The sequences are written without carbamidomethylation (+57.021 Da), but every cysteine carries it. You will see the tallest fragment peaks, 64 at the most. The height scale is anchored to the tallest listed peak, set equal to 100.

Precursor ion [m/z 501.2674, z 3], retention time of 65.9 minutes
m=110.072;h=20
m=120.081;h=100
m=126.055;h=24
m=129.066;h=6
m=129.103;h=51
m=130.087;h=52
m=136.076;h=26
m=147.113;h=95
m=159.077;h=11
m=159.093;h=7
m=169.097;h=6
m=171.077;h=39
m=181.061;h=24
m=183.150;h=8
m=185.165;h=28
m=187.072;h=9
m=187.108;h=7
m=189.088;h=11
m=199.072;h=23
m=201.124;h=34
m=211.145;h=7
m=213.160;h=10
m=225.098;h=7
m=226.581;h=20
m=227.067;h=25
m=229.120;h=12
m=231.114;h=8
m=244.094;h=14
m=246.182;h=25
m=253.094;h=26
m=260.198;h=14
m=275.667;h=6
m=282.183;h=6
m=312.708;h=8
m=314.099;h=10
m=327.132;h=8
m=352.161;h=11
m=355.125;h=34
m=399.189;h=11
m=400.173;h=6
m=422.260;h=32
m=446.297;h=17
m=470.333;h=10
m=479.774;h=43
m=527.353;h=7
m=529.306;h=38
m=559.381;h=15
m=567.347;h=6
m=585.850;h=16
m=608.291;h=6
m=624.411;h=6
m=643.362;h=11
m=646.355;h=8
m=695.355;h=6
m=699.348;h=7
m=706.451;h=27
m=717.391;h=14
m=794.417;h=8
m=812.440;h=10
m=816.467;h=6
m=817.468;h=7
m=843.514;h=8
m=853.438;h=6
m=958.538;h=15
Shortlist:
1. ESDLVDHFISLVK	confident, 99%
Modifications: none
Formula: C68H108N16O22
Precursor error: -1.4 ppm
Matched intensity: 62%
Bonds covered: 10 of 12
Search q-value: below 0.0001
Precursor neutral mass: 1500.780 Da
Order not shown by the fragments: E1-S2, S10-L11
Interpreted peaks:
imm F 120.081
y1 147.113
y1-NH3 130.087
y1-H2O 129.103
y8++ 479.774
y9++ 529.306
IS internal 201.124
y7++ 422.260
LV-CO internal 185.165
y6 706.451
DH internal 253.094
y2 246.182
b2-H2O 199.072
imm H 110.072
y4 446.297
y10++ 585.850
y5 559.381
y8 958.538
DL internal 229.120
y11++ 643.362
VDH internal 352.161
a2 189.088
b3-H2O 314.099
LV internal 213.160
y7 843.514
DH-CO internal 225.098

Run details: The sample is from Arabidopsis thaliana. Conditions of this sample: strain: Col-0; genotype: wild type; treatment: 15N metabolic labelling. Proteins were proteolysed with trypsin. Fragmentation: HCD; instrument: Orbitrap Exploris 240.